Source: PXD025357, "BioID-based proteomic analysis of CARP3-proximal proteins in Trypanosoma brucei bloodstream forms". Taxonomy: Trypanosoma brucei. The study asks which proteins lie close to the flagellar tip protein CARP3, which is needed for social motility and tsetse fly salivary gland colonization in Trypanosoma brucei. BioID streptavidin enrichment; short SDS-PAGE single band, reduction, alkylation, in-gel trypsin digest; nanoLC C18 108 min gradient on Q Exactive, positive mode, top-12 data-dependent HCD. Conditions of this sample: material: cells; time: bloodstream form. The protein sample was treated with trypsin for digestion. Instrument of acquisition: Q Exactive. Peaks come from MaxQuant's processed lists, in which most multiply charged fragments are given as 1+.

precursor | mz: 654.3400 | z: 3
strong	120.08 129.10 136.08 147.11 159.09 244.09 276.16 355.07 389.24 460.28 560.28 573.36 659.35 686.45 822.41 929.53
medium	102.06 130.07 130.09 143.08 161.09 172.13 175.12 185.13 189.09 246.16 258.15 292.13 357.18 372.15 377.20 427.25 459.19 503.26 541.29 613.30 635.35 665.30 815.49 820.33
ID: STNSSLDDLVNELLALEK
P(correct): 99%
Formula: C83H141N21O33
Monoisotopic mass: 1960.0001 Da
Precursor error: -1.0 ppm
Intensity explained: 57%
Bonds covered: 10 of 17
Order taken from the database: S1-T2, N3-D8, L9-V10
Peak identities: {"y1": 147.11, "y2": 276.16, "y3": 389.24, "y4": 460.28, "y5": 573.36, "y6": 686.45, "y7": 815.49, "y8": 929.53, "b2": 189.09, "b8": 820.33, "y1-H2O": 129.10, "y1-NH3": 130.09, "y2-H2O": 258.15, "y2-NH3²⁺": 130.07, "b4-H2O": 372.15, "b5-H2O": 459.19, "a2": 161.09, "internal LA": 185.13, "internal NE": 244.09, "internal NEL": 357.18, "internal ELLA": 427.25, "immonium E": 102.06}